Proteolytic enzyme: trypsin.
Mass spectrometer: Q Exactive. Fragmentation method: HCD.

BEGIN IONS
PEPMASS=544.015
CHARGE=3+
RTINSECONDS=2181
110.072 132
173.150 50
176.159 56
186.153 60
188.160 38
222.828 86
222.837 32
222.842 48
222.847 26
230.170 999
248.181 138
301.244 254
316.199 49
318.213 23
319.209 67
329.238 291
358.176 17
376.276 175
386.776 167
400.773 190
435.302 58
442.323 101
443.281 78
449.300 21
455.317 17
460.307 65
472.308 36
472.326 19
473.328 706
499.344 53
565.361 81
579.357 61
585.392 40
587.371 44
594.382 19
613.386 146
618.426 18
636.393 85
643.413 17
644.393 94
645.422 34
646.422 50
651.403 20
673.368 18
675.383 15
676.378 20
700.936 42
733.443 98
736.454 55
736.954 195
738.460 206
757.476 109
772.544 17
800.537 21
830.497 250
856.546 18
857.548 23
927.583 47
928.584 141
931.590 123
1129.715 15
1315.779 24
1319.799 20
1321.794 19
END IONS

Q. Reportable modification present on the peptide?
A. Yes, it is modified: a TMT 6/10/11-plex tag on the N-terminus, a TMT 6/10/11-plex tag on K3 and a TMT 6/10/11-plex tag on K8.

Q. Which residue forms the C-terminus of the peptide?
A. Lysine [K].

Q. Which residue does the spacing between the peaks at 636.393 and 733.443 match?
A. The observed gap, 97.050, agrees with the residue mass of proline (P), 97.053.

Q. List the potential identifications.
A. [TMT6plex]-VNK[TMT6plex]PPYPK[TMT6plex] (prob. 99%)

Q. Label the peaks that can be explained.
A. 230.170 -> tag ion | 301.244 -> a1 | 329.238 -> b1 | 358.176 -> int PPY | 376.276 -> y1 | 400.773 -> b3^2+ | 443.281 -> b2 | 449.300 -> b4^2+ | 455.317 -> y2-H2O | 473.328 -> y2 | 579.357 -> b6^2+ | 594.382 -> y6^2+ | 636.393 -> y3 | 651.403 -> y7^2+ | 733.443 -> y4 | 772.544 -> a3 | 800.537 -> b3 | 830.497 -> y5

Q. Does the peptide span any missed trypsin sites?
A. Missed sites: 0.

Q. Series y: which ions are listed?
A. y1, y2, y3, y4, y5, y6 and y7.

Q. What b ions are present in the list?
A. b1, b2, b3, b4 and b6.